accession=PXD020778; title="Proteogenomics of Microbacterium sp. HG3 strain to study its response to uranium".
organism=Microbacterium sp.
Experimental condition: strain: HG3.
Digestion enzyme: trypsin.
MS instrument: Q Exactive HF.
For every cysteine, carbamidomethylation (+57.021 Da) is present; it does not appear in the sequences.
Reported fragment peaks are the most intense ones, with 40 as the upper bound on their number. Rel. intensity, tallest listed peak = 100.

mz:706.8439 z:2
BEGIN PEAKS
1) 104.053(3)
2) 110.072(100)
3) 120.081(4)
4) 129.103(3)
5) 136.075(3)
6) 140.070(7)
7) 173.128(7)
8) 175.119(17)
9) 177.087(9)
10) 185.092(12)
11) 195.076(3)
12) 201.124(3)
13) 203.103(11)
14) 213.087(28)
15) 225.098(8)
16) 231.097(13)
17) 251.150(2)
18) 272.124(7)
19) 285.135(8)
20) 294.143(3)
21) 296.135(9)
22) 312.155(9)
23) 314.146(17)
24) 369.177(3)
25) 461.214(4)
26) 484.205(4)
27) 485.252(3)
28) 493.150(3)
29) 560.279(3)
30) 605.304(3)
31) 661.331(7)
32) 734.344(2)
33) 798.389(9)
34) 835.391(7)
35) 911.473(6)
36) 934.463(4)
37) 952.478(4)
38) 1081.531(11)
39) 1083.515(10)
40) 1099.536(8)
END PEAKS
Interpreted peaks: 110.072 [imm(H)]; 120.081 [imm(F)]; 173.128 [internal-TV-CO]; 177.087 [y2]; 201.124 [internal-TV]; 203.103 [a2]; 213.087 [b2-H2O]; 225.098 [internal-HS]; 231.097 [b2]; 251.150 [internal-LH]; 272.124 [internal-VGD]; 285.135 [internal-FH]; 296.135 [y3-H2O]; 312.155 [b3-H2O]; 314.146 [y3]; 369.177 [b4-H2O]; 461.214 [y4]; 484.205 [b5-H2O]; 485.252 [internal-HTVF]; 560.279 [y5]; 661.331 [y6]; 734.344 [b7-H2O]; 798.389 [y7]; 835.391 [b8-H2O]; 911.473 [y8]; 934.463 [b9-H2O]; 952.478 [b9]; 1081.531 [b10-H2O]; 1083.515 [y10]; 1099.536 [b10]
Interpretation: ETVGDLHTVFHSA, probability 99%
Modified residues: none
Elemental formula: C62H93N17O21
Theoretical neutral mass: 1411.6732 Da
Mass error: +0.0 ppm
Share of listed intensity explained: 85%
Bonds covered: 9 of 12
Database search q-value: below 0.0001
Order taken from the database: E1-T2, G4-D5, S12-A13